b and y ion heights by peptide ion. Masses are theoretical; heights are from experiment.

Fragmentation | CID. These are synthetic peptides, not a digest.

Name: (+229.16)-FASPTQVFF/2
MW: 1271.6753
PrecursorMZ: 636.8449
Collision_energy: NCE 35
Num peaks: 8
313.155 54 y2
412.223 4 y3
448.276 8 b2
535.308 8 b3
540.282 8 y4
738.382 8 y6
861.467 23 b6
960.535 100 b7

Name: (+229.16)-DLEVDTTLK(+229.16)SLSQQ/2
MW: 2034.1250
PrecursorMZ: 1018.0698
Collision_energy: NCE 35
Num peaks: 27
345.197 19 b1
362.167 1 y3
458.281 13 b2
587.324 47 b3
675.377 1 y10++
686.392 20 b4
737.432 54 b9++
780.948 43 b10++
789.433 3 y12++
801.419 100 b5
837.490 59 b11++
845.975 1 y13++
881.006 53 b12++
902.467 9 b6
919.541 24 y6
1003.515 7 b7
1032.625 7 y7
1116.599 9 b8
1133.673 7 y8
1234.720 40 y9
1349.747 10 y10
1448.816 7 y11
1473.856 6 b9
1560.889 4 b10
1577.858 3 y12
1673.973 3 b11
1690.943 1 y13